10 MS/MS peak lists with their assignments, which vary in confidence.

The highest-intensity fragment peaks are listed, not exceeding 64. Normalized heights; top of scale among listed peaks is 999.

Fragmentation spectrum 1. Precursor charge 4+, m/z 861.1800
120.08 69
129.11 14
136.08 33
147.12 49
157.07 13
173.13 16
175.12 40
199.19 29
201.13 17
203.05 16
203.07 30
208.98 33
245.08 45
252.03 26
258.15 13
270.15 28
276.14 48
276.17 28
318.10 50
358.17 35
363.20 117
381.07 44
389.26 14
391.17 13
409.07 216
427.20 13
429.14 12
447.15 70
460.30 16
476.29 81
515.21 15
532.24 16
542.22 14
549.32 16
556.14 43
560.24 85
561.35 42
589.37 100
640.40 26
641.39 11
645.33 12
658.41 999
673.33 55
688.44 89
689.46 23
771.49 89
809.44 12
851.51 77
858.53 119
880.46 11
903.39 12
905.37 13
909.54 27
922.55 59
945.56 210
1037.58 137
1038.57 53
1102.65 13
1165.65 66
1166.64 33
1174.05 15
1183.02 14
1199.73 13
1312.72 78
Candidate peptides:
- RGYISPYFINTSKGQKC[Carbamidomethyl]EFQDAYVLLSEK - 0.60
Ion assignments: 688.44 = y6

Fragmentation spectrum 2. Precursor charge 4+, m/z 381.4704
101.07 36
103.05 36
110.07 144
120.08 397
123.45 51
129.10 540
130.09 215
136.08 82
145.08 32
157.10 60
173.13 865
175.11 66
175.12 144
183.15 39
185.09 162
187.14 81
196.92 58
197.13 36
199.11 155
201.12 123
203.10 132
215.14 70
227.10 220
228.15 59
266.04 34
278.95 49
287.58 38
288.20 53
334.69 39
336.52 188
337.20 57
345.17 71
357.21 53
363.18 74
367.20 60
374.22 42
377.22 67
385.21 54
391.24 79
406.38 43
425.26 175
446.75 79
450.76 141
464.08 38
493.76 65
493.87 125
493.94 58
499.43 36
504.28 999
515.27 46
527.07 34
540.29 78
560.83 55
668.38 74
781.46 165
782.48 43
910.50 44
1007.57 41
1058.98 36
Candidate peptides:
- SLTTIPELKDHLR - 0.99
Ion assignments: 175.12 = y1 | 288.20 = y2 | 425.26 = y3 | 540.29 = y4 | 668.38 = y5 | 334.69 = y5++ | 781.46 = y6 | 391.24 = y6++ | 910.50 = y7 | 1007.57 = y8 | 504.28 = y8++ | 336.52 = y8+++ | 560.83 = y9++ | 374.22 = y9+++ | 201.12 = b2 | 446.75 = y7-H2O++ | 385.21 = b4-H2O | 173.13 = a2 | 175.11 = int. TT-CO | 185.09 = int. TT-H2O | 187.14 = int. LT-CO | 197.13 = int. LT-H2O | 199.11 = int. PE-CO | 203.10 = int. TT | 215.14 = int. LT | 227.10 = int. PE | 357.21 = int. LKD | 110.07 = H immonium

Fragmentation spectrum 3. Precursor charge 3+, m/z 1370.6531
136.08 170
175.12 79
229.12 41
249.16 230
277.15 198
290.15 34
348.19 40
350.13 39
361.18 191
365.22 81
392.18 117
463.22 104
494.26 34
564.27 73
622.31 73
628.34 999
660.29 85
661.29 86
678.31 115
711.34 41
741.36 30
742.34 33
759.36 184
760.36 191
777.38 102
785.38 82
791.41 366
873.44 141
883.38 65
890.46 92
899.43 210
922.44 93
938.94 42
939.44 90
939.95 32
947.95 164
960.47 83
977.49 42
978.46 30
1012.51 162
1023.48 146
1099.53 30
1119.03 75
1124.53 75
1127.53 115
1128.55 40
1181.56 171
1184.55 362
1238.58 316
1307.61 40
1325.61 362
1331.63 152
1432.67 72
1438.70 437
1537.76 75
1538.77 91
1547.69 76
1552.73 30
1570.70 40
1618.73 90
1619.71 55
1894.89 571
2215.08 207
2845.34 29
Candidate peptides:
- [Carbamyl]-TTYNSIMKC[Carbamidomethyl]DIDIRKDLYANNVLSGGTTMYPGIADR - 0.90
Ion assignments: 175.12 = y1 | 290.15 = y2 | 361.18 = y3 | 628.34 = y6 | 791.41 = y7 | 922.44 = y8 | 1023.48 = y9 | 1124.53 = y10 | 1181.56 = y11 | 1238.58 = y12 | 1325.61 = y13 | 1438.70 = y14 | 1537.76 = y15 | 1307.61 = y13-H2O | 711.34 = y14-NH3++ | 1128.55 = b18-H2O++ | 229.12 = int. DI | 249.16 = int. LY-CO | 277.15 = int. LY | 348.19 = int. LYA | 392.18 = int. DLY | 463.22 = int. DLYA | 136.08 = Y immonium | 1538.77 = y15 iso1

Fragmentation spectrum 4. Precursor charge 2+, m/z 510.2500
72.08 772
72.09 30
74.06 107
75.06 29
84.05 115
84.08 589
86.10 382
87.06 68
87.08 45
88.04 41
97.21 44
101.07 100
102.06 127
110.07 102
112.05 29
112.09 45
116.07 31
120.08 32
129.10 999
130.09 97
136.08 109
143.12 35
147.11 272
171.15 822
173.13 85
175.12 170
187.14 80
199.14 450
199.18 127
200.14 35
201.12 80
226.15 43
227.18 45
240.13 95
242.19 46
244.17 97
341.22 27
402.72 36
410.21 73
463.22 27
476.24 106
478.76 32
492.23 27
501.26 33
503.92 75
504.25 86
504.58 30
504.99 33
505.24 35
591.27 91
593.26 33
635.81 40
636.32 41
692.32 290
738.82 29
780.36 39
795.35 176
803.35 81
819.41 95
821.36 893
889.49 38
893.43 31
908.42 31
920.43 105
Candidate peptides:
- VVQ[Deamidated]TDETAR - 0.90
Ion assignments: 175.12 = y1 | 476.24 = y4 | 591.27 = y5 | 692.32 = y6 | 821.36 = y7 | 920.43 = y8 | 199.14 = b2 | 803.35 = y7-H2O | 171.15 = a2 | 72.08 = V immonium | 74.06 = T immonium | 84.05 = E-H2O immonium | 88.04 = D immonium | 102.06 = E immonium | 112.09 = R-NH3 immonium

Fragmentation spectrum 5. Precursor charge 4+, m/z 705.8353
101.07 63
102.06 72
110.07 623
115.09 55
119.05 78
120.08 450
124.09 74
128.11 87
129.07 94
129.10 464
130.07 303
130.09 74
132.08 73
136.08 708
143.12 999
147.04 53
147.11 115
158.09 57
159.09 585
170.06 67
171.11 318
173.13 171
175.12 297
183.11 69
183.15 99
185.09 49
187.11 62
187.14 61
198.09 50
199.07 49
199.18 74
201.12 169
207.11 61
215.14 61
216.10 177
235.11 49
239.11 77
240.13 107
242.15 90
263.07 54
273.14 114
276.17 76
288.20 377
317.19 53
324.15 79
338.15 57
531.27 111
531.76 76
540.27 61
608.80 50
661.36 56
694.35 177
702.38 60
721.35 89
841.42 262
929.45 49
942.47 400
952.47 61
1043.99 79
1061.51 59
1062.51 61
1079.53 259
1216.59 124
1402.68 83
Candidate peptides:
- GIVTNWDDM[Oxidation]EKIWHHTFYNELR - 0.90
Ion assignments: 175.12 = y1 | 288.20 = y2 | 694.35 = y5 | 841.42 = y6 | 942.47 = y7 | 1079.53 = y8 | 540.27 = y8++ | 1216.59 = y9 | 608.80 = y9++ | 171.11 = b2 | 158.09 = y1-NH3 | 1061.51 = y8-H2O | 143.12 = a2 | 173.13 = int. VT-CO | 183.11 = int. VT-H2O | 198.09 = int. TN-H2O | 201.12 = int. VT | 216.10 = int. TN | 239.11 = int. HT | 263.07 = int. DM[Oxidation] | 324.15 = int. WH | 102.06 = E immonium | 110.07 = H immonium | 120.08 = F immonium | 136.08 = Y immonium | 159.09 = W immonium | 1062.51 = y8-H2O iso1

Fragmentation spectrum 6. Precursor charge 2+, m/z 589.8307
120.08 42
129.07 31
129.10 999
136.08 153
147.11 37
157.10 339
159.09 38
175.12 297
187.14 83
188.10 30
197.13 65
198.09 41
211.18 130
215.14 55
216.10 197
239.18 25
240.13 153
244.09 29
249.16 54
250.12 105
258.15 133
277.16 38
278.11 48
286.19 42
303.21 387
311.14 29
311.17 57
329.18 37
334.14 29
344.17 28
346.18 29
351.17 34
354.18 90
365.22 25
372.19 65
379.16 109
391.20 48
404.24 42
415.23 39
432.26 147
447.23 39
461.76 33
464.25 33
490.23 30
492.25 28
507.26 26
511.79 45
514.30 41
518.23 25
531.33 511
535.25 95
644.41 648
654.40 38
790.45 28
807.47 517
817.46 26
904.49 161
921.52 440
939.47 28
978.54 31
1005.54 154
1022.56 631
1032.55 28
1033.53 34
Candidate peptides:
- [Carbamyl]-ITNYIVEKR - 0.99
Ion assignments: 175.12 = y1 | 303.21 = y2 | 432.26 = y3 | 531.33 = y4 | 644.41 = y5 | 807.47 = y6 | 404.24 = y6++ | 921.52 = y7 | 1022.56 = y8 | 511.79 = y8++ | 157.10 = b1 | 258.15 = b2 | 372.19 = b3 | 535.25 = b4 | 286.19 = y2-NH3 | 415.23 = y3-NH3 | 514.30 = y4-NH3 | 790.45 = y6-NH3 | 904.49 = y7-NH3 | 1005.54 = y8-NH3 | 240.13 = b2-H2O | 354.18 = b3-H2O | 518.23 = b4-NH3 | 129.10 = a1 | 507.26 = a4 | 188.10 = int. TN-CO | 198.09 = int. TN-H2O | 216.10 = int. TN | 249.16 = int. YI-CO | 250.12 = int. NY-CO | 277.16 = int. YI | 278.11 = int. NY | 379.16 = int. TNY | 391.20 = int. NYI | 492.25 = int. TNYI | 136.08 = Y immonium

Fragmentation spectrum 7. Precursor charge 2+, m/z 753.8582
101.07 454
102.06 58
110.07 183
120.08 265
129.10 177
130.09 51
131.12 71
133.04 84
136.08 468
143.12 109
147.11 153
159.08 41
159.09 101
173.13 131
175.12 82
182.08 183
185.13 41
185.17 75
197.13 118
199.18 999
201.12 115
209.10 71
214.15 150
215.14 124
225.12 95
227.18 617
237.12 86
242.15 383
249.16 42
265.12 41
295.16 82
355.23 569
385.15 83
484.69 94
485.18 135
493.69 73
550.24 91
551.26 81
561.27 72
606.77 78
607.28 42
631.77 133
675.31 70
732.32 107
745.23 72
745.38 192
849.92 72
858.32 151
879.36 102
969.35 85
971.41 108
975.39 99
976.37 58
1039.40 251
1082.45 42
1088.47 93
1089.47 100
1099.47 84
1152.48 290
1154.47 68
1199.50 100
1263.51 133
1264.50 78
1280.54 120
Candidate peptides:
- ILQLC[Carbamidomethyl]M[Oxidation]GNHELY - 0.99
Ion assignments: 182.08 = y1 | 295.16 = y2 | 561.27 = y4 | 675.31 = y5 | 732.32 = y6 | 879.36 = y7 | 1039.40 = y8 | 1152.48 = y9 | 1280.54 = y10 | 227.18 = b2 | 355.23 = b3 | 606.77 = b10++ | 1263.51 = y10-NH3 | 631.77 = y10-H2O++ | 199.18 = a2 | 214.15 = int. LQ-CO | 242.15 = int. LQ | 101.07 = Q immonium | 102.06 = E immonium | 110.07 = H immonium | 133.04 = C(cam) immonium | 136.08 = Y immonium

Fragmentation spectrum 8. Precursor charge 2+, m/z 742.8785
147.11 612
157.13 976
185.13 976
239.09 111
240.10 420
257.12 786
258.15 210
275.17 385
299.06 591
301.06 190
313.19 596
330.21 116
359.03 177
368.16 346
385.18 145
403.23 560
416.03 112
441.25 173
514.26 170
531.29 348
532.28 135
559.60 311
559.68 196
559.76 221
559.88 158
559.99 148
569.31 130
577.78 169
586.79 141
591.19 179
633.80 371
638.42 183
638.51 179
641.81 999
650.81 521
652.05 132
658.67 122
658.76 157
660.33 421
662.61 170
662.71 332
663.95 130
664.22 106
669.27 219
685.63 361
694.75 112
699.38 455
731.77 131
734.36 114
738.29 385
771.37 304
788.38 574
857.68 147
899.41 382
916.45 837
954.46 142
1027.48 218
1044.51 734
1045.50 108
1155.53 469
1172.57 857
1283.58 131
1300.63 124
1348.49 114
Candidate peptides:
- ALQQQQQQ[Deamidated]QQQK - 0.80
- ALQQQQQQQ[Deamidated]QQK - 0.20
Ion assignments, taking the likeliest candidate: 147.11 = y1 | 275.17 = y2 | 403.23 = y3 | 531.29 = y4 | 660.33 = y5 | 788.38 = y6 | 916.45 = y7 | 1044.51 = y8 | 1172.57 = y9 | 586.79 = y9++ | 1300.63 = y10 | 650.81 = y10++ | 185.13 = b2 | 313.19 = b3 | 441.25 = b4 | 569.31 = b5 | 954.46 = b8 | 258.15 = y2-NH3 | 514.26 = y4-NH3 | 771.37 = y6-NH3 | 899.41 = y7-NH3 | 1027.48 = y8-NH3 | 1155.53 = y9-NH3 | 1283.58 = y10-NH3 | 157.13 = a2 | 734.36 = p-NH3++ | 257.12 = int. QQ | 385.18 = int. QQQ

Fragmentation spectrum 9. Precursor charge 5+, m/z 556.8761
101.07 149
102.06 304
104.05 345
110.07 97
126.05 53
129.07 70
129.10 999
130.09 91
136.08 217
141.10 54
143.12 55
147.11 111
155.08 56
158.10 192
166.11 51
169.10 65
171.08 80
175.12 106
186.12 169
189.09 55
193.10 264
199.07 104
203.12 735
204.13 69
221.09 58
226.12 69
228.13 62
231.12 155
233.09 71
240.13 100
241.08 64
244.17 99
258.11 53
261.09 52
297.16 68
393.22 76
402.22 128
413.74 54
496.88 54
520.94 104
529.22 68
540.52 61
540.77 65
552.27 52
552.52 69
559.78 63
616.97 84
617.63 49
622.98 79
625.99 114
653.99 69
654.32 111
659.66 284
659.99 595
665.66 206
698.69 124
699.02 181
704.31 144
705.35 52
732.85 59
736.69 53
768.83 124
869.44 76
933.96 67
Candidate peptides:
- [Acetyl]-DIERMVQEAEKYKAEDEKQRDK - 0.90
Ion assignments: 147.11 = y1 | 402.22 = y6++ | 559.78 = y9++ | 705.35 = y11++ | 869.44 = y14++ | 933.96 = y15++ | 622.98 = y15+++ | 665.66 = y16+++ | 698.69 = y17+++ | 129.10 = y1-H2O | 130.09 = y1-NH3 | 393.22 = y6-H2O++ | 101.07 = Q immonium | 102.06 = E immonium | 104.05 = M immonium | 136.08 = Y immonium | 699.02 = y17+++ iso1

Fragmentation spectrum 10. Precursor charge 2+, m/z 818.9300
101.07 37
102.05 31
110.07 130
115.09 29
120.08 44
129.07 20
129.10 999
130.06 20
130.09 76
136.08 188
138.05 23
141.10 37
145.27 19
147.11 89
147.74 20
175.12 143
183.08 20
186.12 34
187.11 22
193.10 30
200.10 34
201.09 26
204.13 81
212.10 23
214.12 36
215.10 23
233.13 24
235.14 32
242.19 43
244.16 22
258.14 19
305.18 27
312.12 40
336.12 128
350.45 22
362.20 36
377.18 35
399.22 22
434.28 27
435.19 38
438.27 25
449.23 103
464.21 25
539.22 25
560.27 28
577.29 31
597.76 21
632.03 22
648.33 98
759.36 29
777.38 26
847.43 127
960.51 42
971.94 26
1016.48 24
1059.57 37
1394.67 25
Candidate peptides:
- IKGYDVIAQAQSGTGK via the M+1 peak - 0.90
Ion assignments: 147.11 = y1 | 204.13 = y2 | 305.18 = y3 | 362.20 = y4 | 449.23 = y5 | 648.33 = y7 | 847.43 = y9 | 960.51 = y10 | 1394.67 = y14 | 242.19 = b2 | 577.29 = b5 | 1059.57 = b10 | 129.10 = y1-H2O | 130.09 = y1-NH3 | 186.12 = y2-H2O | 187.11 = y2-NH3 | 759.36 = y8-NH3 | 560.27 = b5-NH3 | 336.12 = int. GYD | 435.19 = int. GYDV | 464.21 = int. KGYD | 101.07 = Q immonium | 136.08 = Y immonium

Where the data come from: Sample species: Homo sapiens. How were the ions fragmented? By HCD.